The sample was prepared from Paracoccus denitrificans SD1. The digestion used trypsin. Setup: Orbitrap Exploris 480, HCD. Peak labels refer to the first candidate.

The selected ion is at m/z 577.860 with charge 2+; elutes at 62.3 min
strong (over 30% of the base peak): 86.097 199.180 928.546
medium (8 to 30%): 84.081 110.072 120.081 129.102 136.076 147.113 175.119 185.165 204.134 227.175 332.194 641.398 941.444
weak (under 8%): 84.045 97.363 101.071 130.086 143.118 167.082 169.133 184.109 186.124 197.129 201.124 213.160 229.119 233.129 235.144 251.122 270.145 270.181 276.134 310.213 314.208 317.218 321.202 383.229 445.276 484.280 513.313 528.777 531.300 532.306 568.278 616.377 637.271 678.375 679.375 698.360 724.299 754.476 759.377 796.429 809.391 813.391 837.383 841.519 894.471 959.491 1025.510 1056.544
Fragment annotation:
Q-NH3 immonium 84.045
K-NH3 immonium 84.081
L/I immonium 86.097
Q immonium 101.071
y1-H2O 129.102
y1-NH3 130.086
y1 147.113
int. PV-CO 169.133
int. VI-CO 185.165
int. PV 197.129
a2 199.180
int. IS 201.124
int. VI 213.160
b2 227.175
int. VIG 270.181
int. LPV 310.213
b3 314.208
y6++ 321.202
y3 332.194
b4-H2O 383.229
y4 445.276
y6 641.398
y7 754.476
y8 841.519
y9 928.546
Interpretation: LISSLPVIGQK
Est. probability: 0.95
Cleavages seen: 7 of 10; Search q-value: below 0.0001; Protein: Putative cytochrome c-type biogenesis protein, CycH (Pden_0511, A1AZC9); Residues: 371-381; Neutral mass: 1153.705 Da; Residues the ladder does not order: P6-V7, G9-Q10